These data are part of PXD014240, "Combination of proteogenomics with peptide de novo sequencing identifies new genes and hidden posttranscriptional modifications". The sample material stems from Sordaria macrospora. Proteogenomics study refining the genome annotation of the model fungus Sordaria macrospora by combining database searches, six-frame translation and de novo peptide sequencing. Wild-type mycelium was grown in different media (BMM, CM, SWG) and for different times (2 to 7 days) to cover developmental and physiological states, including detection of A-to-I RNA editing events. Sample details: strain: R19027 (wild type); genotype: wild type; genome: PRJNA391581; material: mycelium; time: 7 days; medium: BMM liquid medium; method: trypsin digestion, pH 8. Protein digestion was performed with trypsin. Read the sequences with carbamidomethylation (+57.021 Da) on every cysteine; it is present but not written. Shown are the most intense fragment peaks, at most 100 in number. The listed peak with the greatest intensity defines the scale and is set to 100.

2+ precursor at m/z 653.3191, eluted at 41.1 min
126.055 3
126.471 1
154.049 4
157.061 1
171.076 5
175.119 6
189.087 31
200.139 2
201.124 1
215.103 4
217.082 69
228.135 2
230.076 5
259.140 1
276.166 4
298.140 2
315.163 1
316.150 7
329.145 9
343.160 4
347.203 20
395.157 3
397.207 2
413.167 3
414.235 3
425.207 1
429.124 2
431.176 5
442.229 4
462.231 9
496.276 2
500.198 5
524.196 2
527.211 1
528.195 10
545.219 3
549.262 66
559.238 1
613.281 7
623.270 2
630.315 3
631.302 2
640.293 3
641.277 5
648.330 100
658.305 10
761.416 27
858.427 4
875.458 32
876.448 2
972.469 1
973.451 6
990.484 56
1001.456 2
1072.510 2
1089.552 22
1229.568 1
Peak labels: 175.12 y1+ +R; 276.17 y2+ +T; 347.20 y3+ +A; 462.23 y4+ +D; 549.26 y5+ +S; 648.33 y6+ +V; 761.42 y7+ +L; 875.46 y8+ +N; 990.48 y9+ +D; 1089.55 y10+ +V; 217.08 b2+ +SE; 316.15 b3+ +V; 431.18 b4+ +D; 545.22 b5+ +N; 658.31 b6+ +L; 259.14 y2-NH3+; 630.32 y6-H2O+; 631.30 y6-NH3+; 858.43 y8-NH3+; 972.47 y9-H2O+; 973.45 y9-NH3+; 298.14 b3-H2O+; 413.17 b4-H2O+; 527.21 b5-H2O+; 528.20 b5-NH3+; 640.29 b6-H2O+; 641.28 b6-NH3+; 189.09 a2+; 200.14 internal-NL-CO; 215.10 internal-VD; 228.14 internal-NL; 230.08 internal-DN; 329.15 internal-VDN; 343.16 internal-DNL; 414.24 internal-NLVS; 442.23 internal-VDNL
Likeliest peptide: SEVDNLVSDATR
Probability: 99%
Formula: C52H88N16O23; Monoisotopic mass: 1304.6208 Da; Mass error: +2.2 ppm; Backbone bonds with an ion: 10 of 11